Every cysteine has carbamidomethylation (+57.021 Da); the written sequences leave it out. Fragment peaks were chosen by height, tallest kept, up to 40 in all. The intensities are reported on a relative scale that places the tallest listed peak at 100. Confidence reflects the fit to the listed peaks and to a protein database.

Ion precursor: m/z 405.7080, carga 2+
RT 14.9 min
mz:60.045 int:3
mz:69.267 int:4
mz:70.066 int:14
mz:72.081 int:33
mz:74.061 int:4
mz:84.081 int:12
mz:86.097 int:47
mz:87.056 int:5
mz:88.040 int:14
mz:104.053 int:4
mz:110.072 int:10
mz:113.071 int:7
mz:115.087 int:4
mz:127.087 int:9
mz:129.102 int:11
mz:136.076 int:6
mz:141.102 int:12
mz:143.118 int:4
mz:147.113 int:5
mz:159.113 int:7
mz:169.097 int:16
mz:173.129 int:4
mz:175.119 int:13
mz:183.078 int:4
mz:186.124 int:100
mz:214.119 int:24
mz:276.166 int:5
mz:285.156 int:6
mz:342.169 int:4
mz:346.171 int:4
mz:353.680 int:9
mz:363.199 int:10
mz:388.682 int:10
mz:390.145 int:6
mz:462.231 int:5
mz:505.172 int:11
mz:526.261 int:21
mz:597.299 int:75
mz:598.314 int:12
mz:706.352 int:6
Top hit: NVAYSTR
Certainty: 98%
Chemical formula: C34H55N11O12
Intensity explained: 55%
Backbone bonds with an ion: 5 of 6
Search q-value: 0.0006
Observed mass: 809.401 Da
Cleavage: one end was not made by the enzyme
Order taken from the database: N1-V2
Ion assignments: 60.045: imm. S, 72.081: imm. V, 74.061: imm. T, 87.056: a1, 136.076: imm. Y, 175.119: y1, 186.124: a2, 214.119: b2, 276.166: y2, 285.156: b3, 346.171: y3-NH3, 363.199: y3, 526.261: y4, 597.299: y5

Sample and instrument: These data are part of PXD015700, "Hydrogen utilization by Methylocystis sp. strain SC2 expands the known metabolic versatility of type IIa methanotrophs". Origin (species): Methylocystis hydrogenophila. Experimental condition: strain: SC2; material: cells. Digestion protease: trypsin. These spectra were measured on Q Exactive.